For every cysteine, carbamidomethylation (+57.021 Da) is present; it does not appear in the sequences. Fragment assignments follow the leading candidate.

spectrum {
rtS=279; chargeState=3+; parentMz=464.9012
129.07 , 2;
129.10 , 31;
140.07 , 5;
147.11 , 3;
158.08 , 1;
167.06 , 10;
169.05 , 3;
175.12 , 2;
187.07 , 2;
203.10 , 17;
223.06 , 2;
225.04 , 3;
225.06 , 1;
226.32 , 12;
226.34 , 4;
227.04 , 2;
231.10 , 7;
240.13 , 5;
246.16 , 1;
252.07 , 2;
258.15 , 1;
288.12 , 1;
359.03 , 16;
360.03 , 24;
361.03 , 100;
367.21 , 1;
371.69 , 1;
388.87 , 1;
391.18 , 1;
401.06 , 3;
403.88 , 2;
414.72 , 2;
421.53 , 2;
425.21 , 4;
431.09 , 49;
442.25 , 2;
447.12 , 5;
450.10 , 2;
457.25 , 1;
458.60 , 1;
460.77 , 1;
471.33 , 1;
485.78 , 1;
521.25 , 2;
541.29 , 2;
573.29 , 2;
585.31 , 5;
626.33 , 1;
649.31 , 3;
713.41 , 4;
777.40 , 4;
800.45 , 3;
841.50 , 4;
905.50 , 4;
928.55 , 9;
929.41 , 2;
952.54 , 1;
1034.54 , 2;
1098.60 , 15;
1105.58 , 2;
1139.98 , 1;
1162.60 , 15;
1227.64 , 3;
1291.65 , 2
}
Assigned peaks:
| m/z | ion |
|---|---|
| 175.12 | y1 |
| 246.16 | y2 |
| 521.25 | y4 |
| 649.31 | y5 |
| 777.40 | y6 |
| 905.50 | y7 |
| 1034.54 | y8 |
| 1105.58 | y9 |
| 1162.60 | y10 |
| 1291.65 | y11 |
| 231.10 | b2 |
| 288.12 | b3 |
| 457.25 | y4-CH4SO |
| 585.31 | y5-CH4SO |
| 713.41 | y6-CH4SO |
| 841.50 | y7-CH4SO |
| 1098.60 | y10-CH4SO |
| 573.29 | y10-NH3²⁺ |
| 1227.64 | y11-CH4SO |
| 203.10 | a2 |
Match: TEGAEKKQQM[+15.9949]AR (confidence 99%)
PTMs: oxidation on M10 | Elemental formula: C55H97N19O21S | Precursor mass error: -0.7 ppm | Matched intensity: 23% | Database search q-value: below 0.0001 | Protein: 14-3-3 protein zeta/delta (Ywhaz, P63102) | Location: 69-80

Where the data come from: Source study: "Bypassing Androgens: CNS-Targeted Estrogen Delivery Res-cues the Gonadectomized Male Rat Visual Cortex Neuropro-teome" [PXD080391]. Material from Rattus norvegicus was analysed. The study asks how androgen deprivation by orchiectomy changes the visual cortex proteome of male Brown Norway rats. It also tests whether brain-targeted estradiol delivery from DHED prodrug eye drops reverses these changes. The discovery comparison is intact (naive) versus orchiectomized rats, n=5 each; a second set compares orchiectomized rats given DHED or vehicle eye drops for 21 days. Sample details: strain: Brown Norway; material: visual cortex; treatment: orchiectomy. Peptides were generated by digestion with trypsin. The data come from Orbitrap Exploris 480.